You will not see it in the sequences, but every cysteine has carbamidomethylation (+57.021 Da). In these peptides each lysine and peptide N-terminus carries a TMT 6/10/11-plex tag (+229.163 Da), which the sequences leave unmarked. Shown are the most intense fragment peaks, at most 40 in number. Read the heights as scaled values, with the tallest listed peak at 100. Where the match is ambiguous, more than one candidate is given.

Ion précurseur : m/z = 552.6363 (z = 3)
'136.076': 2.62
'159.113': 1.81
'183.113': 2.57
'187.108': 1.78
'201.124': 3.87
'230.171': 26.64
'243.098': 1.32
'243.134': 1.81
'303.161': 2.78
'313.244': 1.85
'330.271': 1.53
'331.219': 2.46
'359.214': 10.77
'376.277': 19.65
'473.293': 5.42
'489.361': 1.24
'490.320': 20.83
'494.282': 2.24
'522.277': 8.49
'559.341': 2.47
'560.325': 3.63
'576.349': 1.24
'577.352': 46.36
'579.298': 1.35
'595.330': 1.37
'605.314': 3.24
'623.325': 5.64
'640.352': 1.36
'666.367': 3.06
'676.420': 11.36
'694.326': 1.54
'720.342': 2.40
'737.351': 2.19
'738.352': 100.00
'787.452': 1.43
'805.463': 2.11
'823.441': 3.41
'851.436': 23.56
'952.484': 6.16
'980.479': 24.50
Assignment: EYTDLEVSNK (0.99)
Mods: only the fixed ones; Chemical formula: C67[13C]8H120N14[15N]2O25; Share of listed intensity explained: 93%; Cleavages seen: 9 of 9; Protein match: Reticulon-4 (Rtn4, Q99P72); Observed mass: 1654.887 Da; Stretches of unproven order: none
Explained peaks: 738.352 = b(4), 577.352 = y(3), 230.171 = cleaved tag, 980.479 = b(6), 851.436 = b(5), 490.320 = y(2), 376.277 = y(1), 676.420 = y(4), 359.214 = b(1), 522.277 = b(2), 952.484 = a(6), 623.325 = b(3), 473.293 = y(2)-NH3, 560.325 = y(3)-NH3, 823.441 = a(5), 605.314 = b(3)-H2O, 136.076 = imm Y, 559.341 = y(3)-H2O, 331.219 = a(1), 720.342 = b(4)-H2O, 494.282 = a(2), 805.463 = y(5), 159.113 = int. VS-CO, 243.134 = int. LE, 187.108 = int. VS, 787.452 = y(5)-H2O, 595.330 = a(3)

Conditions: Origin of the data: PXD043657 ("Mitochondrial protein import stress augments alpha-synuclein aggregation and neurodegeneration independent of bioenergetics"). The sample was obtained from Mus musculus. Sample details: material: spinal cord, Triton X-100 insoluble fraction; extract: 0.5% Triton X-100 insoluble fraction. Digestion enzyme: trypsin. Run on Orbitrap Fusion Lumos.